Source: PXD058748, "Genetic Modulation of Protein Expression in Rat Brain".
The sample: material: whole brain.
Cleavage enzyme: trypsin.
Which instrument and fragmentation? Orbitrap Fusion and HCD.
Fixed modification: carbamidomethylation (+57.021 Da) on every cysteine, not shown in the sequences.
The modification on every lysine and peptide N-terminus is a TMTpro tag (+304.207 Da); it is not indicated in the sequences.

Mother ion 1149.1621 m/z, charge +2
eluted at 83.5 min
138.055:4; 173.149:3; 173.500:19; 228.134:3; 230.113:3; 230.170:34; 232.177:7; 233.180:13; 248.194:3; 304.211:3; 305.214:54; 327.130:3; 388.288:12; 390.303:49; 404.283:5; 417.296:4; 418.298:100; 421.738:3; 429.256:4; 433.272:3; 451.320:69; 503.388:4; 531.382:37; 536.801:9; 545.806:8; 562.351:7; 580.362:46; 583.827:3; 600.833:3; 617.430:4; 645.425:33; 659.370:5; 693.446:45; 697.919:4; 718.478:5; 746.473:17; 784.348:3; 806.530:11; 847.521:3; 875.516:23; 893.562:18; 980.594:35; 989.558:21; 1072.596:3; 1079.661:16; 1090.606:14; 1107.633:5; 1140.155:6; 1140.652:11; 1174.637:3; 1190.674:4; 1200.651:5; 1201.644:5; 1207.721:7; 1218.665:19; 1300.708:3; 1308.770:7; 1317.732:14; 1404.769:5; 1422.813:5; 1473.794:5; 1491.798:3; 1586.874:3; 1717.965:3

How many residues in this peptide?
It has 15 residues.

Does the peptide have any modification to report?
Negative.

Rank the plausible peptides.
ILNTENTQVSSIIEK (almost certain, 99%)

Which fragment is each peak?
228.134 = int. LN, 230.113 = int. TQ, 305.214 = intact tag, 390.303 = a1, 418.298 = b1, 451.320 = y1, 503.388 = a2, 531.382 = b2, 562.351 = y2-H2O, 580.362 = y2, 617.430 = a3, 645.425 = b3, 693.446 = y3, 718.478 = a4, 746.473 = b4, 806.530 = y4, 847.521 = a5, 875.516 = b5, 893.562 = y5, 980.594 = y6, 989.558 = b6, 1072.596 = b7-H2O, 1079.661 = y7, 1090.606 = b7, 1140.155 = p-H2O++, 1140.652 = p-NH3++, 1190.674 = a8, 1200.651 = b8-H2O, 1201.644 = b8-NH3, 1207.721 = y8, 1218.665 = b8, 1300.708 = b9-NH3, 1308.770 = y9, 1317.732 = b9, 1404.769 = b10, 1422.813 = y10, 1473.794 = b11-H2O, 1491.798 = b11, 1586.874 = b12-H2O, 1717.965 = b13

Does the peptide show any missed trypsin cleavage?
None were missed.

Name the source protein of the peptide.
Glutamate receptor ionotropic, kainate 2 (Grik2, P42260), residues 281 to 295; number of other genes with the same peptide: 1.

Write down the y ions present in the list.
y1, y2, y3, y4, y5, y6, y7, y8, y9 and y10.

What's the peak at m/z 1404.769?
The ion b10 accounts for m/z 1404.769: the first 10 residues (ILNTENTQVS), charge 1+.